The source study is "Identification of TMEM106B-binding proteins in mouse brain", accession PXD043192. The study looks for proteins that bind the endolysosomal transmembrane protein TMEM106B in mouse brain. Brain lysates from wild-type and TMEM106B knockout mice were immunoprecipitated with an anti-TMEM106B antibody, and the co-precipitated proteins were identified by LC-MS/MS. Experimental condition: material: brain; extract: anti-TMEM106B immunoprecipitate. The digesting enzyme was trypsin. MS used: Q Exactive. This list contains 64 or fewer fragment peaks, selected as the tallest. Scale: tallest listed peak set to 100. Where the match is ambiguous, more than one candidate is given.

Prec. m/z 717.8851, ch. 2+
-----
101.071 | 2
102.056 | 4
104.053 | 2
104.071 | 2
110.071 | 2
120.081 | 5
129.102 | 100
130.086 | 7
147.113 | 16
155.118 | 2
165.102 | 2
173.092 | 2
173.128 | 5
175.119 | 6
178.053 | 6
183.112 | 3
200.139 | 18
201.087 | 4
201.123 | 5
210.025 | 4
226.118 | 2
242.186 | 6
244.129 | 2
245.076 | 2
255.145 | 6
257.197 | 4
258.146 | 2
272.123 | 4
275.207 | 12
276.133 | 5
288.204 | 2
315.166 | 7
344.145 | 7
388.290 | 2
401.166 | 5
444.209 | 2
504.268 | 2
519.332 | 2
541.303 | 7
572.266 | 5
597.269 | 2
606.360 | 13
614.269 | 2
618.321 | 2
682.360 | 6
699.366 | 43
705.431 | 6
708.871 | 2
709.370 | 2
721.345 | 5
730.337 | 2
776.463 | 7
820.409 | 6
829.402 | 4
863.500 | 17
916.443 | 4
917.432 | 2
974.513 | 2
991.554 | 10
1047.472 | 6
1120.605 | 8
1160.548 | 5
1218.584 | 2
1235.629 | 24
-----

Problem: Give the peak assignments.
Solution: 147.113 -> y1 | 275.207 -> y2 | 388.290 -> y3 | 519.332 -> y4 | 606.360 -> y5 | 705.431 -> y6 | 776.463 -> y7 | 863.500 -> y8 | 991.554 -> y9 | 1120.605 -> y10 | 1235.629 -> y11 | 618.321 -> y11 2+ | 682.360 -> y12 2+ | 200.139 -> b2 | 315.166 -> b3 | 444.209 -> b4 | 572.266 -> b5 | 730.337 -> b7 | 829.402 -> b8 | 916.443 -> b9 | 1047.472 -> b10 | 1160.548 -> b11 | 129.102 -> y1-H2O | 130.086 -> y1-NH3 | 257.197 -> y2-H2O | 183.112 -> b2-NH3 | 708.871 -> precursor-H2O 2+ | 709.370 -> precursor-NH3 2+ | 242.186 -> internal-LK | 244.129 -> internal-KD | 245.076 -> internal-DE | 258.146 -> internal-SAV | 101.071 -> immonium Q | 102.056 -> immonium E | 104.053 -> immonium M

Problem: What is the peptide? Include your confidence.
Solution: AKDEQSAVSMLKK - high